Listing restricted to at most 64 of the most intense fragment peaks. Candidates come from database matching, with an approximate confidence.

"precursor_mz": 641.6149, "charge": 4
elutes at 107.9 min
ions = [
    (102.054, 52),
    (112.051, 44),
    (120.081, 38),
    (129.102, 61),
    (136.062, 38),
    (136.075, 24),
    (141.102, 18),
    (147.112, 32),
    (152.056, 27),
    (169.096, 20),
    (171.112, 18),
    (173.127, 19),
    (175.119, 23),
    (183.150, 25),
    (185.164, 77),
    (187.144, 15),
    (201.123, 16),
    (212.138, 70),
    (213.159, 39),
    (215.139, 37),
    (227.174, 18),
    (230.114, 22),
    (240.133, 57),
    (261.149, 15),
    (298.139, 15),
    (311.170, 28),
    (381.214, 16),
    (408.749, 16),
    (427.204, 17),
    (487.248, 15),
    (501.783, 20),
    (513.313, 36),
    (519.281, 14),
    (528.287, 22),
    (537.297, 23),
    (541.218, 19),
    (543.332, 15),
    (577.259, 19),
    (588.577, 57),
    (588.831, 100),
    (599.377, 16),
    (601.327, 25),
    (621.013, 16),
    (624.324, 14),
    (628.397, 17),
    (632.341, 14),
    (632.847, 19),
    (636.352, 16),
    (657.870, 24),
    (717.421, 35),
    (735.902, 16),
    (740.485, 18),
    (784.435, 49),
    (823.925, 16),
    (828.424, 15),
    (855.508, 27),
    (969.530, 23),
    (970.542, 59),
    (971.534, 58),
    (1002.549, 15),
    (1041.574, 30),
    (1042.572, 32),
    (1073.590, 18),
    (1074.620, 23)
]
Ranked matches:
#1 IVPAEVAKQEAILQADAVAEKITR	high, 90%
Modifications: none; Molecular formula: C113H195N31O36; Mass error: -3.0 ppm; Bond coverage: 8 of 23; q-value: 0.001; Neutral mass: 2562.430 Da; Order not shown by the fragments: I1-V2, P3-I12, D16-A17, A19-T23
Interpreted peaks: E immonium = 102.054; y1 = 175.119; a2 = 185.164; b2 = 213.159; internal PAE = 298.139; y7++ = 408.749; y9++ = 501.783; y10++ = 537.297; y22++++ = 588.577; y22++++ iso1 = 588.831; y11++ = 601.327; y12++ = 657.870; y6 = 717.421; y22+++ = 784.435; y18-NH3++ = 969.530; y9 = 1002.549; y10 = 1073.590

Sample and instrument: Enzyme used for proteolysis: trypsin. Instrument and fragmentation method: Orbitrap Exploris 480, HCD.